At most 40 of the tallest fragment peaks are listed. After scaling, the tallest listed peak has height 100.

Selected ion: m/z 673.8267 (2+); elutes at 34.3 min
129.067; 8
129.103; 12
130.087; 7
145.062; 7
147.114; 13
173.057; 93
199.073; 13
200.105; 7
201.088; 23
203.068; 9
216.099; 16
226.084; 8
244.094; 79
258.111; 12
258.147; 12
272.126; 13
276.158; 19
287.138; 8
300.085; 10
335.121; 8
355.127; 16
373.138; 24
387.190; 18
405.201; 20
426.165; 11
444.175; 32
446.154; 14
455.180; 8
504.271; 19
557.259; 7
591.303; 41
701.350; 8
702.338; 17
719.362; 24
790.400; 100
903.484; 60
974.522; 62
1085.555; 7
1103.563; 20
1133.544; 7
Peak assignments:
ion	m/z
y1 +K	147.114
y2 +E	276.158
y3 +E	405.201
y4 +V	504.271
y5 +S	591.303
y6 +Q	719.362
y7 +A	790.400
y8 +L	903.484
y9 +A	974.522
y10 +E	1103.563
b2 +DG	173.057
b3 +A	244.094
b4 +E	373.138
b5 +A	444.175
b6 +L	557.259
y1-H2O	129.103
y1-NH3	130.087
y2-H2O	258.147
y3-H2O	387.190
y6-H2O	701.350
y6-NH3	702.338
y10-H2O	1085.555
b3-H2O	226.084
b4-H2O	355.127
b5-H2O	426.165
a2	145.062
a3	216.099
GA internal	129.067
AQ internal	200.105
AE internal	201.088
GAE internal	258.111
AEA internal	272.126
AQS internal	287.138
Putative peptide: DGAEALAQSVEEK
Certainty: 0.99
Alternative assignments: none found
Modified residues: none
Molecular formula: C55H91N15O24
Monoisotopic mass: 1345.6361 Da
Share of listed intensity explained: 92%
Backbone bonds with an ion: 11 of 12
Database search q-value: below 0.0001
Protein's organism: Trichoplusia ni
Neutral mass: 1345.639 Da
Order not shown by the fragments: D1-G2

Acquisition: Organism(s): Trichoplusia ni. Recorded for this sample: strain: High Five cells; material: purified recombinant human UBR4/KCMF1/CALM1 complex with copurified insect proteins; extract: HisTrap affinity and size-exclusion purification. Digestion enzyme: trypsin. Instrument and fragmentation method: Orbitrap Exploris 480, HCD.